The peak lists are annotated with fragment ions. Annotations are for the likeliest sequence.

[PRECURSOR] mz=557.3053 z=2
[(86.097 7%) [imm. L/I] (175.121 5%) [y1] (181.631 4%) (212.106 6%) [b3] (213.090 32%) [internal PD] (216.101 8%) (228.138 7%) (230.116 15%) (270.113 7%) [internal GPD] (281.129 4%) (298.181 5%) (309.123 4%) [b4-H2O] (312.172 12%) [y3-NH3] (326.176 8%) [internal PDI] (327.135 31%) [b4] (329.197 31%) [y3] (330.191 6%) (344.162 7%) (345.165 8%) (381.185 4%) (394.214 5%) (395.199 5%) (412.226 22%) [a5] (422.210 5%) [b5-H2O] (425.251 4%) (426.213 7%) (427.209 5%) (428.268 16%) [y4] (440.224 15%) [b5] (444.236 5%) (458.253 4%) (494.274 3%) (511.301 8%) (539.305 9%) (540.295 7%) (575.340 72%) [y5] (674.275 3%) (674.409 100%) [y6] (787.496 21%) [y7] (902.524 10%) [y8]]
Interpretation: GGPDIVFVPGR 99%
Modifications: none; Elemental formula: C51H80N14O14; Error: -1.6 ppm; Explained intensity: 75%; Bonds covered: 7 of 10; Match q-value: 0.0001; Measured neutral mass: 1112.596 Da; Specificity: one end was not made by the enzyme; Residues the ladder does not order: G1-P3, P9-G10

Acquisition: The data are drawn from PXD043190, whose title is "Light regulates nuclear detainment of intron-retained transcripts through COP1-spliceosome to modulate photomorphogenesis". Biological source: Arabidopsis thaliana. The study asks how light and the E3 ligase COP1 control intron retention and nuclear detainment of intron-retained transcripts through the spliceosome during Arabidopsis seedling photomorphogenesis. For this proteomics part, tagged dominant cop1-6 suppressor proteins (DCS1–DCS6) were immunoprecipitated from overexpression lines, and co-purified proteins were identified to define the DCS interactomes and their links to the spliceosome. Immunoprecipitation of tagged DCS proteins, on-bead Lys-C/trypsin digestion, StageTip cleanup; Easy-nLC 1200 with a 35 cm C18 column, 75 min gradient; Orbitrap Eclipse DDA with HCD fragmentation and ion-trap MS2. The sample: genotype: DCS1 overexpression (YFP tag); treatment: immunoprecipitation bait DCS1 (YFP tag). The peptides come from proteins digested with trypsin. Tandem mass spectra were obtained by HCD.